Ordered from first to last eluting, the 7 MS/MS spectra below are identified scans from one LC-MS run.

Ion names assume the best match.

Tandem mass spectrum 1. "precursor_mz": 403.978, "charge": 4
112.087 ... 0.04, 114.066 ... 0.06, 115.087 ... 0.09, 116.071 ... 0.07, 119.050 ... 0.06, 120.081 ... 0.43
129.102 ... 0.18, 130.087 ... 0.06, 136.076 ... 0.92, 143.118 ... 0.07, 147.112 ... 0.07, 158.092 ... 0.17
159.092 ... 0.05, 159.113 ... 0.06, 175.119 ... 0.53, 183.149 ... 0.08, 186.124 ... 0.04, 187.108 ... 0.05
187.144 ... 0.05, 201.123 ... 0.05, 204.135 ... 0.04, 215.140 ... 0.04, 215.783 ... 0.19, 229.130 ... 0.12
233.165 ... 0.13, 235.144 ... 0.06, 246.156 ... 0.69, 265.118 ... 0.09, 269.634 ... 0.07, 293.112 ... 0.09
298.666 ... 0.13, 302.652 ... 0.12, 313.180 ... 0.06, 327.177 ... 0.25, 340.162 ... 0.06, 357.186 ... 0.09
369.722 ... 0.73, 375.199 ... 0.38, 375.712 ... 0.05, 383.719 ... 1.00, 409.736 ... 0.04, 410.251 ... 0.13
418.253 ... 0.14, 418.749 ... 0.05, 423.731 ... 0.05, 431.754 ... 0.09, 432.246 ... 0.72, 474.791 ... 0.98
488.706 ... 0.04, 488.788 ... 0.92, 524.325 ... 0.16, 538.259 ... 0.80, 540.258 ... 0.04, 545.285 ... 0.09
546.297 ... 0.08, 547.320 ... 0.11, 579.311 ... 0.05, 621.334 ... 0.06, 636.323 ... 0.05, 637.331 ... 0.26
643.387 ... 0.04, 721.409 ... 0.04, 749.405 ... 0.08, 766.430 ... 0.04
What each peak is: [(383.72, "b7++"), (488.79, "b9++"), (136.08, "imm. Y"), (538.26, "y4"), (432.25, "b8++"), (246.16, "y2"), (175.12, "y1"), (375.20, "y3"), (637.33, "y5"), (327.18, "b6++"), (158.09, "y1-NH3"), (298.67, "b5++"), (229.13, "y2-NH3"), (265.12, "internal-YE-CO"), (293.11, "internal-YE"), (357.19, "y3-H2O"), (749.41, "b7-NH3"), (269.63, "y4++"), (423.73, "b8-NH3++"), (636.32, "b6-NH3"), (375.71, "y6++"), (112.09, "imm. R-NH3"), (766.43, "b7")]
Proposed peptide: GRRPEGIPLVYEAR
Estimated probability: 99%
Formula: C71H117N23O20; Share of listed intensity explained: 60%; Bond coverage: 9 of 13

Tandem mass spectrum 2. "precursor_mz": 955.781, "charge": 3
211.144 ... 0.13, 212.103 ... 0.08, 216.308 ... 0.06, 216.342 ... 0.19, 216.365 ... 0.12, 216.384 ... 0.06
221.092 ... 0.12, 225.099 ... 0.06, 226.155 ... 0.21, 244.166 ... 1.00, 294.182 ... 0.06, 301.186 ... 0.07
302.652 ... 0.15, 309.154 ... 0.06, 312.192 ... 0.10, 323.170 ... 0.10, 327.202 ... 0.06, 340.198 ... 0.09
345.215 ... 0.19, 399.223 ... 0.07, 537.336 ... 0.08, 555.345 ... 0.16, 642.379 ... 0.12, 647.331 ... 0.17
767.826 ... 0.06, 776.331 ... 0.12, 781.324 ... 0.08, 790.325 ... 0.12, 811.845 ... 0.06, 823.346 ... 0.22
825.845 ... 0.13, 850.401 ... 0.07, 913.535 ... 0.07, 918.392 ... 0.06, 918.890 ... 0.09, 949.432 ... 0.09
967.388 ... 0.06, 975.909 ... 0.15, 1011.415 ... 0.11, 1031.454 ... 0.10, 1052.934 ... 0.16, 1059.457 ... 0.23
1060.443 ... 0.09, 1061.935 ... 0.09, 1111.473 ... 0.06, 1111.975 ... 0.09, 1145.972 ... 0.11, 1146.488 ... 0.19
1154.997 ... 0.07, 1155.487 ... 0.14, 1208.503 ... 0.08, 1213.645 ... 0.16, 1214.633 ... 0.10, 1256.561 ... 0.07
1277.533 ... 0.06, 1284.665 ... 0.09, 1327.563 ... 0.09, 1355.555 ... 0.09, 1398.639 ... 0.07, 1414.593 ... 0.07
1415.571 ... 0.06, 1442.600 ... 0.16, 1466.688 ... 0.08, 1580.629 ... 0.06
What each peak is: [(244.17, "y2"), (823.35, "b7"), (226.16, "y2-H2O"), (1146.49, "b22-NH3++"), (345.22, "y3"), (1442.60, "b13"), (1052.93, "b20-H2O++"), (555.35, "y5"), (1213.65, "y12"), (975.91, "b18++"), (825.85, "b15++"), (211.14, "internal-PL"), (221.09, "b2"), (642.38, "y6"), (790.33, "b14++"), (1011.42, "b19++"), (1145.97, "b22-H2O++"), (312.19, "internal-PLT"), (1355.56, "b12"), (1061.94, "b20++"), (1111.98, "b21++ isotope"), (949.43, "parent-NH3+++"), (1327.56, "a12"), (918.89, "b17++ isotope"), (1284.67, "y13"), (1208.50, "b11"), (537.34, "y5-H2O"), (781.32, "b14-H2O++"), (913.54, "y9"), (1414.59, "a13"), (1155.00, "b22++"), (399.22, "internal-SPLT"), (918.39, "b17++"), (294.18, "internal-PLT-H2O"), (225.10, "internal-SH"), (967.39, "b18-NH3++"), (327.20, "y3-H2O"), (1111.47, "b21++")]
Proposed peptide: YGAQC[Carbamidomethyl]SRPGC[Carbamidomethyl]AFSHAGQDATVSPLTPK selected as M+2
Estimated probability: 99%
Formula: C121H187N37O40S2; Share of listed intensity explained: 67%; Bond coverage: 15 of 26; Protein match: Zinc finger CCCH domain-containing protein 14 (EmuJ_000772600, A0A068YD64); Location: 467-493

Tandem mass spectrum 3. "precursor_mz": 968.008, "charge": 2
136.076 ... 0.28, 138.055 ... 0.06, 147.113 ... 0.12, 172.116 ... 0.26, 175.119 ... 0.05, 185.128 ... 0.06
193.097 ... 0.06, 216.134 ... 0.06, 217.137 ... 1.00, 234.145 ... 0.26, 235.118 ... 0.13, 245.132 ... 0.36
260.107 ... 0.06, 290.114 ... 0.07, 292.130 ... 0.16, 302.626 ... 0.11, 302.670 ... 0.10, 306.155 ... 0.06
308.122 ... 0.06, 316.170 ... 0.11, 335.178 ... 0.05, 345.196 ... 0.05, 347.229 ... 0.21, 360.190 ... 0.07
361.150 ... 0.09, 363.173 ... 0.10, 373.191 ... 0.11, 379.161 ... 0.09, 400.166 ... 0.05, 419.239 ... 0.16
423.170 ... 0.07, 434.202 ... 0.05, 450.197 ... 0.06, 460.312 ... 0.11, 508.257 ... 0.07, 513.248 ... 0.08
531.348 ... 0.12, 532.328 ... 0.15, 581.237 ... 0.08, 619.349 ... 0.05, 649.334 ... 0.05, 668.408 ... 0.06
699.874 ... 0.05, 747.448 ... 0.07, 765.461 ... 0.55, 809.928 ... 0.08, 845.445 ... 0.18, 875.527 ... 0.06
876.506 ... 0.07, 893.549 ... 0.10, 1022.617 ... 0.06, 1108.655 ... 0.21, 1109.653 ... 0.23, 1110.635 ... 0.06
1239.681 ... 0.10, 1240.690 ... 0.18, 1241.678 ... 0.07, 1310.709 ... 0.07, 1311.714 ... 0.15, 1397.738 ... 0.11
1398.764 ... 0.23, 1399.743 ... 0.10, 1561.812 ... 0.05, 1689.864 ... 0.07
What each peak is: [(217.14, "a2"), (765.46, "y7"), (245.13, "b2"), (136.08, "imm. Y"), (234.15, "y2"), (1109.65, "y10 isotope"), (347.23, "y3"), (1108.66, "y10"), (1240.69, "y11 isotope"), (292.13, "internal-AGY"), (419.24, "internal-PHAL"), (1311.71, "y12 isotope"), (235.12, "internal-PH"), (531.35, "y5"), (147.11, "y1"), (373.19, "b4"), (316.17, "b3"), (460.31, "y4"), (1397.74, "y13"), (1239.68, "y11"), (893.55, "y8"), (379.16, "internal-AGYS"), (747.45, "y7-H2O"), (1310.71, "y12"), (290.11, "internal-SAM"), (668.41, "y6"), (185.13, "internal-IA"), (306.16, "internal-PHA"), (216.13, "y2-H2O"), (308.12, "internal-GYS"), (345.20, "a4")]
Proposed peptide: MIAGYSAMSQKPHALLSK selected as M+2
Estimated probability: 95%
Formula: C85H141N23O24S2; Share of listed intensity explained: 66%; Bond coverage: 15 of 17; Protein match: GMP synthase (glutamine-hydrolyzing) (EmuJ_001198000, A0A068XUU5); Location: 498-515

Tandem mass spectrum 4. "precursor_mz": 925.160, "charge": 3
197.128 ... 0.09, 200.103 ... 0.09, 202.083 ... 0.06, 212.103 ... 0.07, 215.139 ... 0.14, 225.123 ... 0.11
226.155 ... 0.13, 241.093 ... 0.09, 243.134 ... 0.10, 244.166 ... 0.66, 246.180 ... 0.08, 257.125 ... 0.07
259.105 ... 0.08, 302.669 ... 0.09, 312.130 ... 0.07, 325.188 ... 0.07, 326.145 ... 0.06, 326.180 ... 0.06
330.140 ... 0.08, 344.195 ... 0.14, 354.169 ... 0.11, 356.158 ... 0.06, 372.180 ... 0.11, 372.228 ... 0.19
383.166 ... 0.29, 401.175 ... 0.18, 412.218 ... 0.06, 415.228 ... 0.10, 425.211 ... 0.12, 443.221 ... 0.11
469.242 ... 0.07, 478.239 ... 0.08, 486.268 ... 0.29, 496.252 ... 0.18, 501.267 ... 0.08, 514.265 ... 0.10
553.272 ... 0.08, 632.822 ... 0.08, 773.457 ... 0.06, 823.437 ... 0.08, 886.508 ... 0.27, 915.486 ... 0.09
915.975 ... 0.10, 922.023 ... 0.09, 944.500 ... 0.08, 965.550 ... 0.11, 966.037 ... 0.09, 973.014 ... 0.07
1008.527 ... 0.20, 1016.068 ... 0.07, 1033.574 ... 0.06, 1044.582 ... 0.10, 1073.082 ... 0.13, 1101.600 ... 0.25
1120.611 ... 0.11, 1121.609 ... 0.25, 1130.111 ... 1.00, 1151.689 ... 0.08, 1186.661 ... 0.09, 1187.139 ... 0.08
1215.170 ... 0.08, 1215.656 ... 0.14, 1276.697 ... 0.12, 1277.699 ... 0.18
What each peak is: [(1130.11, "y23++"), (244.17, "y2"), (486.27, "a7"), (383.17, "b6-H2O"), (886.51, "y16++"), (1121.61, "y23-NH3++"), (1101.60, "y22++"), (372.23, "y4"), (401.18, "b6"), (496.25, "b7-H2O"), (215.14, "internal-IT"), (1073.08, "y21++"), (226.16, "y2-H2O"), (965.55, "y18++"), (225.12, "internal-LE-H2O"), (243.13, "internal-LE"), (514.27, "b7"), (1044.58, "y20++"), (922.02, "y17++"), (197.13, "internal-IT-H2O"), (1186.66, "y24++"), (200.10, "b3"), (501.27, "y5"), (553.27, "b8-H2O"), (1151.69, "y11"), (1215.17, "y25++"), (259.11, "internal-GGSG"), (1016.07, "y19++"), (257.13, "b4"), (773.46, "y14++"), (202.08, "internal-GGS"), (326.15, "b5-H2O")]
Proposed peptide: AAGGSGIGGGGTSAPETHRPITLLLEGAPK selected as M+1
Estimated probability: 99%
Formula: C119H198N36O40; Share of listed intensity explained: 65%; Bond coverage: 17 of 29; Protein match: Vesicle-fusing ATPase (EmuJ_000338600, A0A068XVN1); Location: 508-537

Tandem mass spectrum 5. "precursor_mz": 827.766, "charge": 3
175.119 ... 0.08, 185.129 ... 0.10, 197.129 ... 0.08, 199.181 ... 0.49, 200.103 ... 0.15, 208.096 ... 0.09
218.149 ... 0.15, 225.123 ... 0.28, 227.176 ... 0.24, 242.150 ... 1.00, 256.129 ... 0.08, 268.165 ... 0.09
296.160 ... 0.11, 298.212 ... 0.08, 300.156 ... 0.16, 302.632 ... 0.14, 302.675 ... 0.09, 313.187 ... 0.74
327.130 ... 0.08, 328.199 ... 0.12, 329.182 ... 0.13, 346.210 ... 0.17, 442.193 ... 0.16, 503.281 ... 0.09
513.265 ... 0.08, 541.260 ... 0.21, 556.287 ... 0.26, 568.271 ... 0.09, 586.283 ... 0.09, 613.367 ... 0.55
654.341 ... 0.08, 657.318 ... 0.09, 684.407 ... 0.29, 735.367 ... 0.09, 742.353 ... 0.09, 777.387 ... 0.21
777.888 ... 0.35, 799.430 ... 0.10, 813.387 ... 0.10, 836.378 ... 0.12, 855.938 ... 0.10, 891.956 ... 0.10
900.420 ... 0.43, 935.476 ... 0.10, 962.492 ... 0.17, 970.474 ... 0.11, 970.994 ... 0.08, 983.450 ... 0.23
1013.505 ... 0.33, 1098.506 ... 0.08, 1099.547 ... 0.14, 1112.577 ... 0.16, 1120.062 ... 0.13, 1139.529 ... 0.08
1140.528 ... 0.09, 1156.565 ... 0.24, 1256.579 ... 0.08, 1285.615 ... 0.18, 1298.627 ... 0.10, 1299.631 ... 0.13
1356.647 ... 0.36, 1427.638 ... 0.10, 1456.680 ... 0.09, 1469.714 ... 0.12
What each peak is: [(242.15, "b2"), (313.19, "b3"), (613.37, "y6"), (199.18, "internal-LL-CO"), (1356.65, "y13"), (684.41, "y7"), (225.12, "b2-NH3"), (227.18, "internal-LL"), (1156.57, "y11"), (1285.62, "y12"), (346.21, "y3"), (962.49, "y9"), (300.16, "internal-ALD"), (218.15, "y2"), (200.10, "internal-QA"), (1099.55, "y10"), (329.18, "y3-NH3"), (1120.06, "y23++"), (1469.71, "y14"), (328.20, "y3-H2O"), (296.16, "b3-NH3"), (855.94, "y17++"), (185.13, "internal-AL"), (799.43, "y8"), (268.17, "internal-PGI"), (1140.53, "y11-NH3 isotope"), (735.37, "y14++"), (298.21, "internal-ALL"), (1139.53, "y11-NH3")]
Proposed peptide: IQALDASAGALLAEGHYDAPGIQAK selected as M+1
Estimated probability: 99%
Formula: C109H174N30O36; Share of listed intensity explained: 58%; Bond coverage: 14 of 24; Protein match: Spectrin alpha actinin (EmuJ_000151600, A0A087VZH0); Location: 1462-1486

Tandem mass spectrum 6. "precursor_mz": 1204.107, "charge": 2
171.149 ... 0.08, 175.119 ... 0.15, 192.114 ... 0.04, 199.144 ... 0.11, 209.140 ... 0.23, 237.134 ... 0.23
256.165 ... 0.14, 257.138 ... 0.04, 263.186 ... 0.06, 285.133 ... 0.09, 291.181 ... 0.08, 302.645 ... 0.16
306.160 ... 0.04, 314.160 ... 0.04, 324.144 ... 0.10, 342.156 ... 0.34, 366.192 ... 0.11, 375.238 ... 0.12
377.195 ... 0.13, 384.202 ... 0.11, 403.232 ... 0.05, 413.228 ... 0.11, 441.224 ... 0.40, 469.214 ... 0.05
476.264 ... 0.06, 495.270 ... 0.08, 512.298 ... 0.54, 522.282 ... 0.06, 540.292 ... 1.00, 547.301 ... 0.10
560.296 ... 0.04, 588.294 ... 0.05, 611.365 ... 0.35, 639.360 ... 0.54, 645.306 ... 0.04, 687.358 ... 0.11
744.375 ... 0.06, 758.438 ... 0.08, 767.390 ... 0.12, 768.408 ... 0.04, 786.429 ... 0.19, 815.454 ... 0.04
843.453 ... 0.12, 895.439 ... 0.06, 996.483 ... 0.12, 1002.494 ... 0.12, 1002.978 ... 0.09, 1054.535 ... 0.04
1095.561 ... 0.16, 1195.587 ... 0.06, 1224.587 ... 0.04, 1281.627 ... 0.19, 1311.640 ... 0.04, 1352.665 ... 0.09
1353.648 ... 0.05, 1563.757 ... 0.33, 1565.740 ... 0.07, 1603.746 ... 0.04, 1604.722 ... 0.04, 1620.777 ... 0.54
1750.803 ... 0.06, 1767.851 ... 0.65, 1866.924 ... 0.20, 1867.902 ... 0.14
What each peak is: [(540.29, "b5"), (1767.85, "y17"), (639.36, "b6"), (1620.78, "y16"), (512.30, "a5"), (441.22, "internal-VGFH"), (611.37, "a6"), (342.16, "internal-GFH"), (1563.76, "y15"), (237.13, "internal-HV"), (209.14, "internal-HV-CO"), (1866.92, "y18"), (1281.63, "y12"), (786.43, "b7"), (1095.56, "y10"), (175.12, "y1"), (256.17, "b3"), (377.20, "y3"), (996.48, "y9"), (843.45, "b8"), (1002.49, "y19++"), (767.39, "y7"), (375.24, "a4"), (384.20, "internal-FHV"), (199.14, "b2"), (547.30, "y5"), (285.13, "internal-FH"), (1352.67, "y13"), (171.15, "a2"), (758.44, "a7"), (895.44, "y8"), (476.26, "y4"), (1750.80, "y17-NH3"), (522.28, "b5-H2O"), (403.23, "b4"), (306.16, "y2"), (1603.75, "y16-NH3"), (768.41, "b7-H2O"), (815.45, "a8"), (1054.54, "b10"), (1224.59, "y11"), (257.14, "internal-FH-CO"), (1311.64, "b13")]
Proposed peptide: VVGFHVFGPNAGEVTQGYAVAMR selected as M+1
Estimated probability: 99%
Formula: C109H164N30O30S; Share of listed intensity explained: 84%; Bond coverage: 19 of 22; Protein match: thioredoxin-disulfide reductase (NADPH) (EmuJ_000222300, A0A087W1F1); Location: 496-518

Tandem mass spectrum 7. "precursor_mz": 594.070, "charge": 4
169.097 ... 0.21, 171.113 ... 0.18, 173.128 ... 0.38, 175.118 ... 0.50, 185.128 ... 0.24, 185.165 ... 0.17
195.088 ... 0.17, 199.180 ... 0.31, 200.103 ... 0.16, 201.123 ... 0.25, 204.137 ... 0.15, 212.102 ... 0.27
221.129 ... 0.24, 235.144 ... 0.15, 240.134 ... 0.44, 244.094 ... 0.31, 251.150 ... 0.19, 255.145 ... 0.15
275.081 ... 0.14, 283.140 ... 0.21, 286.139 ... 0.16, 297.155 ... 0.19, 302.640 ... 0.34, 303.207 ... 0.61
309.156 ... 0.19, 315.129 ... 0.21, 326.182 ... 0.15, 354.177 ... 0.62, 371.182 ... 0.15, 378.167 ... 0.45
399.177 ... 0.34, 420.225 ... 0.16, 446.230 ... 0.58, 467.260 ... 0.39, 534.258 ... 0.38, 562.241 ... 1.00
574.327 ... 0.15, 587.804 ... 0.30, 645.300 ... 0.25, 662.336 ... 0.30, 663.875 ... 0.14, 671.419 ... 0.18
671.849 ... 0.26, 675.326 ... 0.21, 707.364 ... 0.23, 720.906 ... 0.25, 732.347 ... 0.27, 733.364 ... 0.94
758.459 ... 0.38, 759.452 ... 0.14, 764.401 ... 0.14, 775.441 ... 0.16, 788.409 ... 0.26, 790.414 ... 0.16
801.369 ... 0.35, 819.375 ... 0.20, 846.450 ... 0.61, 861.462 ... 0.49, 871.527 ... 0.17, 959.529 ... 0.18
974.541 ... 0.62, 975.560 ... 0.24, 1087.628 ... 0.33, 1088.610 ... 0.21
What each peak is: [(562.24, "b5"), (974.54, "y8"), (861.46, "y7"), (240.13, "internal-PAA"), (801.37, "b8-H2O"), (399.18, "b4"), (1087.63, "y9"), (212.10, "internal-GGP"), (732.35, "b7"), (720.91, "y14++"), (283.14, "internal-GGPA"), (675.33, "b6"), (819.38, "b8"), (297.16, "internal-GPAA"), (195.09, "b2"), (371.18, "a4"), (663.88, "y12++")]
Proposed peptide: HGGFYLGSIGGPAAILAQNC[Carbamidomethyl]IKK selected as M+1
Estimated probability: 99%
Formula: C107H170N30O29S; Share of listed intensity explained: 30%; Bond coverage: 11 of 22; Protein match: fumarate hydratase (EmuJ_000256500, A0A087W2H9); Location: 500-522

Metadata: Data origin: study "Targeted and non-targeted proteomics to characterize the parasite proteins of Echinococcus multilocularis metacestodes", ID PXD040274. The sample was prepared from Echinococcus multilocularis. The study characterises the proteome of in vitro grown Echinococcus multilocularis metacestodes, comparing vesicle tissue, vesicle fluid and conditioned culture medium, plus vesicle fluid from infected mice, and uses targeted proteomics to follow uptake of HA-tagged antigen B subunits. Proteolytic enzyme: trypsin. The experiment used HCD for fragmentation.